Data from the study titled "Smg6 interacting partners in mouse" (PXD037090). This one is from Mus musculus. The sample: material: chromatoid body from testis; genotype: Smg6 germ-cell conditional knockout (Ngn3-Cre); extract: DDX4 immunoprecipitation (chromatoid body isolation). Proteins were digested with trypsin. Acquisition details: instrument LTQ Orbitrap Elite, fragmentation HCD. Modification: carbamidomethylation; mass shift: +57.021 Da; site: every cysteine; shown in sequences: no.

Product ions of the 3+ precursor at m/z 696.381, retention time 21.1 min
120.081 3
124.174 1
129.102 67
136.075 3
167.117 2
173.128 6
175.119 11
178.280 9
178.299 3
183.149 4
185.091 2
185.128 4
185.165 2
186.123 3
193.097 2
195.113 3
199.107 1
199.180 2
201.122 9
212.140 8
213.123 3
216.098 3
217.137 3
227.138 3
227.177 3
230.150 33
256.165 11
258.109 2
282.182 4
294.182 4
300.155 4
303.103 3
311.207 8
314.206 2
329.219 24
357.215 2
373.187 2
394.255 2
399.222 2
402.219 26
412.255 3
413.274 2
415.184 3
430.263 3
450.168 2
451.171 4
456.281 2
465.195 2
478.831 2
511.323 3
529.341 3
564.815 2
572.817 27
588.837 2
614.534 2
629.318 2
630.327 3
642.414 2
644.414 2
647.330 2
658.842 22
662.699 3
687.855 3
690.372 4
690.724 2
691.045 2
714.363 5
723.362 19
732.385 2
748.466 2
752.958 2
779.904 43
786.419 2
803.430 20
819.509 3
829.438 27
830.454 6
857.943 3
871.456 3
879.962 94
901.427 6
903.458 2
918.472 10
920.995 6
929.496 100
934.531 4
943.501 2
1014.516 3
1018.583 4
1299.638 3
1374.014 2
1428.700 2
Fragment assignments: y1 +R = 175.119; y6 = 803.430; y6++ = 402.219; y9++ +ILD = 572.817; y10++ +D = 630.327; y11++ +G = 658.842; y12++ +E = 723.362; y13++ +L = 779.904; y14++ +V = 829.438; y15++ +T = 879.962; y16++ +V = 929.496; y17+++ +K = 662.699; b2 +TK = 230.150; b3 +V = 329.219; b4 +T = 430.263; b6 +VL = 642.414; b9 +EGD = 943.501; y7-NH3 = 901.427; y8-NH3 = 1014.516; y11-NH3 = 1299.638; y12-NH3 = 1428.700; y12-H2O++ = 714.363; y15-NH3++ = 871.456; b2-H2O = 212.140; b2-NH3 = 213.123; b3-H2O = 311.207; b4-H2O = 412.255; b5-H2O = 511.323; b5-H2O++ = 256.165; precursor-H2O+++ = 690.372; int. VT-CO = 173.128; int. IL-CO = 199.180; int. VT = 201.122; int. IL = 227.177; int. LEG = 300.155; int. TVL = 314.206; int. VLEG = 399.222; int. VTVL = 413.274; int. LEGD = 415.184
Putative peptide: TKVTVLEGDILDAQCLRR - 99%
Modified residues: only the fixed ones
Calculated monoisotopic mass: 2086.1205 Da
Matched intensity: 71%
Bond coverage: 11 of 17
Protein's organism: Mus musculus